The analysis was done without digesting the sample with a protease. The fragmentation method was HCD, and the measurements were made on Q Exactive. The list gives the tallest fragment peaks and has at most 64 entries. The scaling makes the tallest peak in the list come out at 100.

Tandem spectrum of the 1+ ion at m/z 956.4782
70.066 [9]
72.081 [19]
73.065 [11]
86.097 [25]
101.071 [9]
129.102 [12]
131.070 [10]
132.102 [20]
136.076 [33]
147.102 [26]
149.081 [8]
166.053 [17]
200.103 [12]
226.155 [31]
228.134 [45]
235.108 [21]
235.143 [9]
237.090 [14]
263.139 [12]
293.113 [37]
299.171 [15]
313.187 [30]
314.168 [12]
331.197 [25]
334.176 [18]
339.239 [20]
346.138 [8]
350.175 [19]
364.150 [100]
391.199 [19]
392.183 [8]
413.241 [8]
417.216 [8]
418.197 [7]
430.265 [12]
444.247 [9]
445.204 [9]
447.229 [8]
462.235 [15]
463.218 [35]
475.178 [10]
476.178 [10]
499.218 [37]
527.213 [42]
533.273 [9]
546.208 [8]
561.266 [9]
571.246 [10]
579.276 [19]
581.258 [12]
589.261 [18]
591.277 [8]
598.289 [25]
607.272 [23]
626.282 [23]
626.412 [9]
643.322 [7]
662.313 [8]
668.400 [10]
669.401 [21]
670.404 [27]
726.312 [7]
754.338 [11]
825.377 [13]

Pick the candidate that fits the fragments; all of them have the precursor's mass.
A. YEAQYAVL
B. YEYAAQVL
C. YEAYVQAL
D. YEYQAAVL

C fits best. Matched b and y ions: 5 for A, 6 for B, 9 for C and 4 for D.

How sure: 0.90
Marked peaks:
* 364.150 = b3
* 527.213 = b4
* 293.113 = b2
* 499.218 = a4
* 463.218 = internal-EAYV
* 136.076 = Y immonium
* 313.187 = y3-18
* 331.197 = y3
* 598.289 = a5
* 86.097 = L/I immonium
* 626.282 = b5
* 132.102 = y1
* 391.199 = internal-YVQ
* 72.081 = V immonium
* 334.176 = internal-AYV
* 462.235 = internal-AYVQ
* 299.171 = internal-VQA
* 825.377 = b7
* 430.265 = y4
* 754.338 = b6
* 101.071 = Q immonium
* 413.241 = y4-17